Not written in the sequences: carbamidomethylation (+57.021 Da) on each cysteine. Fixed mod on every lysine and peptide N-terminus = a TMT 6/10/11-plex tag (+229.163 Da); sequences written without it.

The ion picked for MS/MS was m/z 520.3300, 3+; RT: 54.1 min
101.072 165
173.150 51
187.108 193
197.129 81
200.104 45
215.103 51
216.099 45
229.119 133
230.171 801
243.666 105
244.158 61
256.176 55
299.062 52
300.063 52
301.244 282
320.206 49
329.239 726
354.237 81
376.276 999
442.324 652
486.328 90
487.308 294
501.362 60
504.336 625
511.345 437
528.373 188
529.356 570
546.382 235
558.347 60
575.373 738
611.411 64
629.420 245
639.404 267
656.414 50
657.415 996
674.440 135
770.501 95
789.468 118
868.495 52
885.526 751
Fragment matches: 376.276 -> y1 +K, 504.336 -> y2 +Q, 575.373 -> y3 +A, 674.440 -> y4 +V, 789.468 -> y5 +D, 329.239 -> b1 +V, 442.324 -> b2 +L, 529.356 -> b3 +S, 657.415 -> b4 +Q, 770.501 -> b5 +I, 885.526 -> b6 +D, 486.328 -> y2-H2O, 487.308 -> y2-NH3, 244.158 -> y2-NH3²⁺, 558.347 -> y3-NH3, 511.345 -> b3-H2O, 639.404 -> b4-H2O, 868.495 -> b6-NH3, 301.244 -> a1, 501.362 -> a3, 629.420 -> a4, 187.108 -> int(DV-CO), 200.104 -> int(AQ), 215.103 -> int(DV), 216.099 -> int(SQ), 229.119 -> int(ID), 101.072 -> immonium Q, 230.171 -> cleaved tag
Peptide call: VLSQIDVAQK, 0.90
Mods: only the fixed ones; Molecular formula: C64[13C]8H125N15[15N]2O20; Precursor error: +11.9 ppm; Explained intensity: 90%; Cleavages seen: 9 of 9; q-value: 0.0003; Protein: Dystrophin (Dmd, P11531); Location: 1442-1451; Observed mass: 1557.968 Da; Residues the ladder does not order: none

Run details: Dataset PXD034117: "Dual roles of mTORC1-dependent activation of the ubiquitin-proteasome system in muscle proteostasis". Derived from Mus musculus. Sample details: material: skeletal muscle. Protease for the digest: trypsin. The experiment used Q Exactive HF as its mass spectrometer.